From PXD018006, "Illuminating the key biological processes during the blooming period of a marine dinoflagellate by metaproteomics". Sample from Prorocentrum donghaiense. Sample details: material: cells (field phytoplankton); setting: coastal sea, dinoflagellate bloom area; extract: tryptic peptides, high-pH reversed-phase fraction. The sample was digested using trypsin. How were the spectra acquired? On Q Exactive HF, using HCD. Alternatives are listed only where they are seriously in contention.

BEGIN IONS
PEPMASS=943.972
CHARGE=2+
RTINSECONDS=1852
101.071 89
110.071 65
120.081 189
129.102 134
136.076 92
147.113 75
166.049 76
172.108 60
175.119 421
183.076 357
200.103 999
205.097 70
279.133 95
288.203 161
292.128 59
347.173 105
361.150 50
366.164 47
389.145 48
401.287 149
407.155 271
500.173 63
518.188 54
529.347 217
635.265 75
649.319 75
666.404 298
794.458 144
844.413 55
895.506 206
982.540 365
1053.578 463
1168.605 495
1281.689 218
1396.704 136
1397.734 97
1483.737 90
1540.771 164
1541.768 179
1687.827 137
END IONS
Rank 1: AQFGSDLDASTQHQLLR
Probability: 0.99
Modifications: none
Calculated mass: 1885.9282 Da
Matched intensity: 86%
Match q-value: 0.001
Neutral mass: 1885.929 Da
Residues the ladder does not order: A1-Q2
Matched peaks: 101.071 immonium Q, 110.071 immonium H, 120.081 immonium F, 172.108 a2, 175.119 y1, 183.076 b2-NH3, 200.103 b2, 205.097 int FG, 288.203 y2, 292.128 int FGS, 347.173 b3, 401.287 y3, 407.155 int FGSD, 529.347 y4, 666.404 y5, 794.458 y6, 844.413 y15(2+), 895.506 y7, 982.540 y8, 1053.578 y9, 1168.605 y10, 1281.689 y11, 1396.704 y12, 1483.737 y13, 1540.771 y14, 1541.768 y14 iso1, 1687.827 y15